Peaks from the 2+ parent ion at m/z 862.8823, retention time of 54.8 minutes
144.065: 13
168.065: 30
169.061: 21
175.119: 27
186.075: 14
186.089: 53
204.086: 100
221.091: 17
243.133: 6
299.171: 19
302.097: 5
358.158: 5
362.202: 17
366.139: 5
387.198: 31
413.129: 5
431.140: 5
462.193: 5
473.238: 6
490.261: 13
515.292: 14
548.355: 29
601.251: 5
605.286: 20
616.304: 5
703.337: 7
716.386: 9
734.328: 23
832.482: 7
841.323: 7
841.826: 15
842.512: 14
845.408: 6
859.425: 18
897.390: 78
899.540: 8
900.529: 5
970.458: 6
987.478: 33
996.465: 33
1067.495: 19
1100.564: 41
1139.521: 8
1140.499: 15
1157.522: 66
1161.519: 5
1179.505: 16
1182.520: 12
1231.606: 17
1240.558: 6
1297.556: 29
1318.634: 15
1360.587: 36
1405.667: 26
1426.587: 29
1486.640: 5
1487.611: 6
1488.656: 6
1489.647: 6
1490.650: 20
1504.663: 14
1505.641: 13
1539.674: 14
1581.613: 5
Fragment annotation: 362.202 is y3, 490.261 is y4, 605.286 is y5, 734.328 is y6, 897.390 is y7, 996.465 is y8, 1067.495 is y9, 1182.520 is y10, 1297.556 is y11, 1426.587 is y12, 1539.674 is y13, 186.089 is b2, 299.171 is b3, 473.238 is y4-NH3, 169.061 is b2-NH3, 302.097 is internal-DDA, 358.158 is internal-LED, 431.140 is internal-EDDA
Candidates, best first:
1. GQLEDDAVYEDQSQK, probability 99%
Molecular formula: C71H109N19O31; Precursor mass error: -2.1 ppm; Explained intensity: 34%; Cleavages seen: 11 of 14; Order taken from the database: G1-Q2, S13-K15

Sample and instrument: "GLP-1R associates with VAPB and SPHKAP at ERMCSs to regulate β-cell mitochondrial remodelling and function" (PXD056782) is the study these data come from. Sample source (organism): Rattus norvegicus. Sample details: material: beta cell line (insulinoma cells); extract: anti-FLAG co-immunoprecipitate, on-bead tryptic digest. Proteins were cut into peptides with trypsin. Acquisition details: instrument Q Exactive, fragmentation HCD.